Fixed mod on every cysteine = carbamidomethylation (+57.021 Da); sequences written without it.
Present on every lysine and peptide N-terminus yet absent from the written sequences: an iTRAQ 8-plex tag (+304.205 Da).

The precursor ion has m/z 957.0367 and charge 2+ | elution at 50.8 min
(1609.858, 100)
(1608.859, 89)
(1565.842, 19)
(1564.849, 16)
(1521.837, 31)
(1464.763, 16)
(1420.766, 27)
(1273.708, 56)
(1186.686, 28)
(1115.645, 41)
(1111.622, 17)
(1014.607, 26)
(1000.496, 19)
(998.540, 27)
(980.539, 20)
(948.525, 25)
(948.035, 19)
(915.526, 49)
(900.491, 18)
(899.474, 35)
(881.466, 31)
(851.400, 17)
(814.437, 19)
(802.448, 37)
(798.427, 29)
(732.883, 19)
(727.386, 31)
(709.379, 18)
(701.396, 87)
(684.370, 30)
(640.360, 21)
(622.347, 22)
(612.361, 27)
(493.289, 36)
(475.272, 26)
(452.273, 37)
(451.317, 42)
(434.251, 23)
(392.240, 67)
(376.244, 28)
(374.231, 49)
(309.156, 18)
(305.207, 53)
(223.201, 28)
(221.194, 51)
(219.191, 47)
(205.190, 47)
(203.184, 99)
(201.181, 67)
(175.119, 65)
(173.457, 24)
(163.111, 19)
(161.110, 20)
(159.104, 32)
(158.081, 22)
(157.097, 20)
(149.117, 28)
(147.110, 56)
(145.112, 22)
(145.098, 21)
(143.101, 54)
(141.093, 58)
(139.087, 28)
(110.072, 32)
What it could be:
1. STFSATVLTPGATVTR: 0.99
Modified residues: only the fixed ones
Molecular formula: C77[13C]7H141N22[15N]O27
Monoisotopic mass: 1912.0572 Da
Precursor error: +0.8 ppm
Share of listed intensity explained: 39%
Cleavages seen: 10 of 15
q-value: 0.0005
Observed mass: 1912.059 Da
Specificity: one end was not made by the enzyme
Order taken from the database: P10-T15
What each peak is:
(1609.858, 100) = unassigned
(1608.859, 89) = unassigned
(1565.842, 19) = unassigned
(1564.849, 16) = unassigned
(1521.837, 31) = y15
(1464.763, 16) = unassigned
(1420.766, 27) = y14
(1273.708, 56) = y13
(1186.686, 28) = y12
(1115.645, 41) = y11
(1111.622, 17) = b8
(1014.607, 26) = y10
(1000.496, 19) = unassigned
(998.540, 27) = b7
(980.539, 20) = b7-18
(948.525, 25) = p-17^2+
(948.035, 19) = p-18^2+
(915.526, 49) = y9
(900.491, 18) = unassigned
(899.474, 35) = b6
(881.466, 31) = b6-18
(851.400, 17) = unassigned
(814.437, 19) = unassigned
(802.448, 37) = y8
(798.427, 29) = b5
(732.883, 19) = unassigned
(727.386, 31) = b4
(709.379, 18) = b4-18
(701.396, 87) = y7
(684.370, 30) = y7-17
(640.360, 21) = b3
(622.347, 22) = b3-18
(612.361, 27) = a3
(493.289, 36) = b2
(475.272, 26) = unassigned
(452.273, 37) = unassigned
(451.317, 42) = unassigned
(434.251, 23) = unassigned
(392.240, 67) = b1
(376.244, 28) = unassigned
(374.231, 49) = unassigned
(309.156, 18) = unassigned
(305.207, 53) = unassigned
(223.201, 28) = unassigned
(221.194, 51) = unassigned
(219.191, 47) = unassigned
(205.190, 47) = unassigned
(203.184, 99) = unassigned
(201.181, 67) = unassigned
(175.119, 65) = y1
(173.457, 24) = unassigned
(163.111, 19) = unassigned
(161.110, 20) = unassigned
(159.104, 32) = unassigned
(158.081, 22) = unassigned
(157.097, 20) = unassigned
(149.117, 28) = unassigned
(147.110, 56) = unassigned
(145.112, 22) = unassigned
(145.098, 21) = unassigned
(143.101, 54) = unassigned
(141.093, 58) = unassigned
(139.087, 28) = unassigned
(110.072, 32) = unassigned

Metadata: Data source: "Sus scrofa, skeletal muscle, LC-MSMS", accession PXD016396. The sample is from Sus scrofa domesticus. Digest: trypsin. The measurements used Orbitrap Fusion as the mass spectrometer and HCD for fragmentation.